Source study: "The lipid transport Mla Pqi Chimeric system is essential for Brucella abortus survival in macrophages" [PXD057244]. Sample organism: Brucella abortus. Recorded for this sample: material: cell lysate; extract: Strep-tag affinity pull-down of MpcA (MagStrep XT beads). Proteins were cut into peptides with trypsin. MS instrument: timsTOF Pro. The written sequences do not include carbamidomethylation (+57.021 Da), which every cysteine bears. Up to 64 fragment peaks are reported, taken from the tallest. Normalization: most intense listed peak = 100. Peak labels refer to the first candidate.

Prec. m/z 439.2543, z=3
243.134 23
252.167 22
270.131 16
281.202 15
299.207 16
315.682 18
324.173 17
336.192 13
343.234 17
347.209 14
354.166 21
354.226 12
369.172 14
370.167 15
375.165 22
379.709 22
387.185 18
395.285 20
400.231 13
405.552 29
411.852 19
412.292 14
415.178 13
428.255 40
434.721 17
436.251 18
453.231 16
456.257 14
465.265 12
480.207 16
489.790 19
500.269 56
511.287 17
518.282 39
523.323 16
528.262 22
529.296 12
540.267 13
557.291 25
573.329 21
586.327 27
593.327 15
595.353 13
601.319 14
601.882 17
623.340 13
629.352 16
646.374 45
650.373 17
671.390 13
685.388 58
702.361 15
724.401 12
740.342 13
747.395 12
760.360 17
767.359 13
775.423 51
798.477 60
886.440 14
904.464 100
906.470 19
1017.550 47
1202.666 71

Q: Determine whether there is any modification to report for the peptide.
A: No, none to report.

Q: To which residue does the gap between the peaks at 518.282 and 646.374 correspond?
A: gap=128.092; residue=lysine (K); residue mass=128.095

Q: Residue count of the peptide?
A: The peptide has 11 residues.

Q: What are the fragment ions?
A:
518.282 → y4+
646.374 → y5+ +K
775.423 → y6+ +E
904.464 → y7+ +E
1017.550 → y8+ +L
573.329 → y9++ +K
1202.666 → y10+ +G
299.207 → b3+ +LGK
412.292 → b4+ +L
798.477 → b7+ +EEK
387.185 → y3-H2O+
500.269 → y4-H2O+
629.352 → y5-NH3+
593.327 → y10-NH3++
281.202 → b3-H2O+
523.323 → b5-H2O+
243.134 → internal LE
428.255 → internal GKLE

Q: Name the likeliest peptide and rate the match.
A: LGKLEEKIEEK 99%

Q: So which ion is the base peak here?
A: m/z: 904.464 | Ion: y7+ | Description: the last 7 residues (EEKIEEK), charge 1+

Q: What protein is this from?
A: DUF883 domain-containing protein (BruAb1_1648, Q57BL6), residues 8 to 18.

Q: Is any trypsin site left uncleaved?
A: Yes; the enzyme missed 2, after K3 and K7.